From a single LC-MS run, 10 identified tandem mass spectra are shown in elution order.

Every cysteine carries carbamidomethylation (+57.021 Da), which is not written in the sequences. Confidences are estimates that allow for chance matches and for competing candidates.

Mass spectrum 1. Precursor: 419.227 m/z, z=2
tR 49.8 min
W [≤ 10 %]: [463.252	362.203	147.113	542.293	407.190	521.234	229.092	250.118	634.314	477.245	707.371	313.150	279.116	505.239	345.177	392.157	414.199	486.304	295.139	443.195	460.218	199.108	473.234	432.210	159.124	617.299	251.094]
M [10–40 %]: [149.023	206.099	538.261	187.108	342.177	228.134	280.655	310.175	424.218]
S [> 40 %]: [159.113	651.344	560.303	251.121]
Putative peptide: SVLNNYK (very strong, 99%)
What each peak is: y(1) 147.113 | y(2) 310.175 | y(3) 424.218 | y(4) 538.261 | y(5) 651.344 | b(2) 187.108 | y(3)-17 407.190 | y(4)-17 521.234 | y(5)-17 634.314 | a(2) 159.113 | LN internal 228.134 | NN internal 229.092 | LNN internal 342.177 | NNY internal 392.157 | LNNY internal 505.239
Probable co-eluting peptide: MFPTNTK, 2+, precursor 419.71. Ions: b(2) 279.116 | y(3) 362.203 | y(4) 463.252 | y(5) 560.303 | y(6) 707.371

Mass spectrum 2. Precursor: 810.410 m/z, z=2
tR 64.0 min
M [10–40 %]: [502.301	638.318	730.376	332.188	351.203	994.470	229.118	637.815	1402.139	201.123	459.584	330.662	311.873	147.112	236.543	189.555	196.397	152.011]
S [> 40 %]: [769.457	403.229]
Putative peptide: EVVQM[Oxidation]M[Oxidation]TPAVVAANK (strong, 90%)
What each peak is: y(1) 147.112 | y(3) 332.188 | y(4) 403.229 | y(5) 502.301 | y(8) 769.457 | b(2) 229.118 | y(12)-18(2+) 637.815 | y(12)-17(2+) 638.318 | a(2) 201.123

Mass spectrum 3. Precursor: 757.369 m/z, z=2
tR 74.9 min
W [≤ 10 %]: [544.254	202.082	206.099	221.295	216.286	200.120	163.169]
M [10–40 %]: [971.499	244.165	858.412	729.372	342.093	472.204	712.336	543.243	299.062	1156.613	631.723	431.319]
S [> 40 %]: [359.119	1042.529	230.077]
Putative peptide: NDEIALENHFSPK (very strong, 99%)
What each peak is: y(2) 244.165 | y(6) 729.372 | y(7) 858.412 | y(8) 971.499 | y(9) 1042.529 | b(2) 230.077 | b(3) 359.119 | b(4) 472.204 | b(5) 543.243 | y(6)-17 712.336 | b(3)-17 342.093 | a(2) 202.082

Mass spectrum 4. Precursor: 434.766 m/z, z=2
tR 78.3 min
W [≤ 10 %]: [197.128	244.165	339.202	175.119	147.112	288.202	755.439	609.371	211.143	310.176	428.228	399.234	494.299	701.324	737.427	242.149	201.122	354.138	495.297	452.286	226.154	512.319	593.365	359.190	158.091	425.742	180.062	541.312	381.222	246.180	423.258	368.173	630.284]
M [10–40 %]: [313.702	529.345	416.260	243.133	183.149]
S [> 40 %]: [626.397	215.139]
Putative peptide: IEPLQLR (very strong, 99%)
What each peak is: y(1) 175.119 | y(2) 288.202 | y(3) 416.260 | y(4) 529.345 | y(5) 626.397 | y(5)(2+) 313.702 | y(6) 755.439 | b(2) 243.133 | y(1)-17 158.091 | y(3)-17 399.234 | y(4)-17 512.319 | y(5)-17 609.371 | y(6)-18 737.427 | a(2) 215.139 | PL-28 internal 183.149 | PL internal 211.143 | LQ internal 242.149 | PLQ internal 339.202 | PLQL internal 452.286

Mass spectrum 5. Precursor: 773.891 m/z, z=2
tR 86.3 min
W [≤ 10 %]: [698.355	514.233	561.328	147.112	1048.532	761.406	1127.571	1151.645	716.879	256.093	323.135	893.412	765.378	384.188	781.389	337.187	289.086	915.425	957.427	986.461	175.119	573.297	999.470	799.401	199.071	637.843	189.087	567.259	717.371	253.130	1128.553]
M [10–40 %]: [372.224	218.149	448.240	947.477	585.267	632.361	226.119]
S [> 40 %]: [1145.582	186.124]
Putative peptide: DTGKPTWEALTEAK (very strong, 99%)
What each peak is: y(1) 147.112 | y(2) 218.149 | y(4) 448.240 | y(5) 561.328 | y(6) 632.361 | y(7) 761.406 | y(8) 947.477 | y(9) 1048.532 | y(10) 1145.582 | y(10)(2+) 573.297 | b(8) 915.425 | b(9) 986.461 | y(10)-18 1127.571 | y(10)-17 1128.553 | b(2)-18 199.071 | b(3)-18 256.093 | b(4)-18 384.188 | a(2) 189.087 | precursor-17(2+) 765.378 | GK internal 186.124 | PTWE internal 514.233 | PTWEA internal 585.267 | PTWEAL internal 698.355

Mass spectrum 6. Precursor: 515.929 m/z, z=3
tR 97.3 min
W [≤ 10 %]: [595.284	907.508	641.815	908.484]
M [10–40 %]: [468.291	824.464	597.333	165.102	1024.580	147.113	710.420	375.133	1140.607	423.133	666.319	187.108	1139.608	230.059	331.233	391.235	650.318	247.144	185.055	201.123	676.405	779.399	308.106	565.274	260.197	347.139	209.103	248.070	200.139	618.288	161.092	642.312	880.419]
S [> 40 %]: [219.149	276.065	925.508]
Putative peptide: VFCDVTNLEHALK (very strong, 99%)
What each peak is: y(1) 147.113 | y(2) 260.197 | y(3) 331.233 | y(4) 468.291 | y(5) 597.333 | y(6) 710.420 | y(7) 824.464 | y(8) 925.508 | y(9) 1024.580 | y(10) 1139.608 | y(11)(2+) 650.318 | b(2) 247.144 | y(8)-18 907.508 | y(8)-17 908.484 | y(11)-17(2+) 641.815 | a(2) 219.149 | VT internal 201.123 | HA internal 209.103 | CD-28 internal 248.070 | CD internal 276.065 | FC internal 308.106 | CDV internal 375.133 | FCD internal 423.133 | y(11)-17(2+) 13C 642.312 | y(10) 13C 1140.607

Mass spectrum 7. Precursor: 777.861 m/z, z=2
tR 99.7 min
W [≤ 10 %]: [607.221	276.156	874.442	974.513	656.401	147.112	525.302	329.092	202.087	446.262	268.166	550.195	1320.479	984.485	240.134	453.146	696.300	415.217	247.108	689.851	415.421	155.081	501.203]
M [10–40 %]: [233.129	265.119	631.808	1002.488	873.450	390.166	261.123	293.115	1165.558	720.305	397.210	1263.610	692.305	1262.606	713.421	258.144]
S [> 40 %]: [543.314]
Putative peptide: YEPYECGIPGIEK (very strong, 99%)
What each peak is: y(1) 147.112 | y(2) 276.156 | y(4) 446.262 | y(5) 543.314 | y(6) 656.401 | y(7) 713.421 | y(8) 873.450 | y(9) 1002.488 | y(10) 1165.558 | y(11) 1262.606 | y(11)(2+) 631.808 | b(2) 293.115 | b(3) 390.166 | y(2)-18 258.144 | y(5)-18 525.302 | y(9)-18 984.485 | a(2) 265.119 | PG internal 155.081 | PY-28 internal 233.129 | PY internal 261.123 | GIP internal 268.166 | PGIE internal 397.210 | YEC internal 453.146 | PYEC internal 550.195 | PYECG internal 607.221 | PYECGI internal 720.305 | y(11) 13C 1263.610

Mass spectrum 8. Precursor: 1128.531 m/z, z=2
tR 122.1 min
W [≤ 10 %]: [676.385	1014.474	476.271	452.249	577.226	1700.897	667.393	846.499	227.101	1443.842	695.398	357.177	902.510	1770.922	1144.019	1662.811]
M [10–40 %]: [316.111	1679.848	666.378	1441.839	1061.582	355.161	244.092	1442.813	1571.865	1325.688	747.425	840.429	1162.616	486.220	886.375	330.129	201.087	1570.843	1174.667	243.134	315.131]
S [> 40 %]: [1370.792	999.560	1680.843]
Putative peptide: AEDFNPEQYYPHVTLGFTK (very strong, 99%)
What each peak is: y(4) 452.249 | y(6) 666.378 | y(8) 902.510 | y(9) 999.560 | y(10) 1162.616 | y(11) 1325.688 | y(14) 1679.848 | y(14)(2+) 840.429 | b(2) 201.087 | b(3) 316.111 | b(5) 577.226 | y(7)-18 747.425 | y(14)-17 1662.811 | PEQ internal 355.161 | y(14) 13C 1680.843

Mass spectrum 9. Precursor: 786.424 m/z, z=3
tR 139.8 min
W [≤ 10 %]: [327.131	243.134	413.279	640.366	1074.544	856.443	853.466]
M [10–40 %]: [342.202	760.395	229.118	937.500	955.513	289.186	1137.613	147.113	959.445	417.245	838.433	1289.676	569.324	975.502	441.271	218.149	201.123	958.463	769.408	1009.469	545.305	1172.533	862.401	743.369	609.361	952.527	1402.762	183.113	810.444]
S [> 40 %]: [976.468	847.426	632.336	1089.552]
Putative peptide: LDLVQAESVLSLIESQSQQAAK (very strong, 99%)
What each peak is: y(1) 147.113 | y(2) 218.149 | y(3) 289.186 | y(4) 417.245 | y(5) 545.305 | y(6) 632.336 | y(7) 760.395 | y(8) 847.426 | y(9) 976.468 | y(10) 1089.552 | y(12) 1289.676 | y(13) 1402.762 | b(2) 229.118 | b(3) 342.202 | b(4) 441.271 | b(5) 569.324 | b(6) 640.366 | b(7) 769.408 | b(8) 856.443 | b(9) 955.513 | y(7)-17 743.369 | y(9)-18 958.463 | y(9)-17 959.445 | b(8)-18 838.433 | b(9)-18 937.500 | b(11)-18 1137.613 | a(2) 201.123 | a(4) 413.279 | IE internal 243.134
Probable co-eluting peptide: HDALPEQAFYLVGTIEDAIEK, 3+, precursor 787.07. Ions: b(8) 862.401 | y(9) 975.502 | b(9) 1009.469 | b(10) 1172.533

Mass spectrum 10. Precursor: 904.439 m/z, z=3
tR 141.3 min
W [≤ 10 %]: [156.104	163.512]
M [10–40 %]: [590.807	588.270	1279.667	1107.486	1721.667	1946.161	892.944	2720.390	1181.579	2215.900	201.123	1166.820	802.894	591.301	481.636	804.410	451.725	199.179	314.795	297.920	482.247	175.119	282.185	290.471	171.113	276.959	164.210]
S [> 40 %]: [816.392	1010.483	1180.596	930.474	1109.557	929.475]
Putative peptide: DLPNREDVAVAVEENMIVEYYSR (strong, 90%)
What each peak is: y(1) 175.119 | y(4) 588.270 | y(6) 816.392 | y(7) 929.475 | b(9) 1010.483 | b(10) 1109.557 | b(11) 1180.596 | b(11)(2+) 590.807 | b(12) 1279.667 | a(2) 201.123 | VA internal 171.113 | y(7) 13C 930.474

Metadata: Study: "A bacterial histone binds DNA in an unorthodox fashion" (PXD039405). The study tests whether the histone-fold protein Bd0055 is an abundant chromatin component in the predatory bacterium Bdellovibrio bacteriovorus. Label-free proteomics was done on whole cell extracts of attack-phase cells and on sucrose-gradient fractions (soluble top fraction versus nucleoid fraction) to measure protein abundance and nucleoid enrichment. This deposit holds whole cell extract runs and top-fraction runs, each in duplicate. The proteins were cleaved with trypsin. The method of fragmentation was HCD.